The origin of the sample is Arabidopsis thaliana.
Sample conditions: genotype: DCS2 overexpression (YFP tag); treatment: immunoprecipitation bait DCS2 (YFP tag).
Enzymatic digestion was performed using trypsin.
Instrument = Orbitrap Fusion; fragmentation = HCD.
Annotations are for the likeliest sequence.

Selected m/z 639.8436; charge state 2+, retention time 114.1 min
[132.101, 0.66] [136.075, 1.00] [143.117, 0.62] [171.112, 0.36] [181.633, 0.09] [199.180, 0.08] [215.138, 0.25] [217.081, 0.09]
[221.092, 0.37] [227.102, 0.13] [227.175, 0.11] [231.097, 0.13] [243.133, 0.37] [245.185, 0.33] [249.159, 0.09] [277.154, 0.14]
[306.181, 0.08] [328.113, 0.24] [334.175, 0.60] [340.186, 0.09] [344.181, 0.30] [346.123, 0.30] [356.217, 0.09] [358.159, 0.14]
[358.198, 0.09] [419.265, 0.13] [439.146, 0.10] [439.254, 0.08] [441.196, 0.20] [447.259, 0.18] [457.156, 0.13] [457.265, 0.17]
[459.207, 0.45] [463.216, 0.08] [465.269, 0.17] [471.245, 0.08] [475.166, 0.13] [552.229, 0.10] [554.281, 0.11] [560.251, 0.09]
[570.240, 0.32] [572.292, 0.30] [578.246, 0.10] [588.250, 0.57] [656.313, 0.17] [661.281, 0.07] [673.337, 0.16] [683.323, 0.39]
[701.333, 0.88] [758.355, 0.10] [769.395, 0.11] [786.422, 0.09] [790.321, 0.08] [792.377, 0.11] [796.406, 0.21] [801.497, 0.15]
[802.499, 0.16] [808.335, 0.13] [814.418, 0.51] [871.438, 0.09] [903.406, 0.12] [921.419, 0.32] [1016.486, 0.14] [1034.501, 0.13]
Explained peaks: 132.101 (y1+); 136.075 (imm. Y); 143.117 (internal GI-CO); 171.112 (internal GI); 215.138 (a2+); 217.081 (internal DT); 221.092 (internal YG); 227.175 (y2-H2O+); 231.097 (internal TE); 243.133 (b2+); 245.185 (y2+); 249.159 (internal IY-CO); 277.154 (internal IY); 328.113 (internal EDT-H2O); 334.175 (internal IYG); 344.181 (internal TEL); 346.123 (internal EDT); 356.217 (internal ELI); 358.159 (b3+); 441.196 (b4-H2O+); 447.259 (y4-H2O+); 457.265 (internal TELI); 459.207 (b4+); 465.269 (y4+); 475.166 (internal EDTE); 560.251 (a5+); 570.240 (b5-H2O+); 588.250 (b5+); 673.337 (a6+); 683.323 (b6-H2O+); 701.333 (b6+); 786.422 (a7+); 796.406 (b7-H2O+); 814.418 (b7+); 1016.486 (b9-H2O+); 1034.501 (b9+)
Possible sequences: {"LEDTELIYGIL": "99%"}
Mods: none | Precursor error: -2.2 ppm | Precursor neutral mass: 1277.673 Da | Residues the ladder does not order: L1-E2, Y8-G9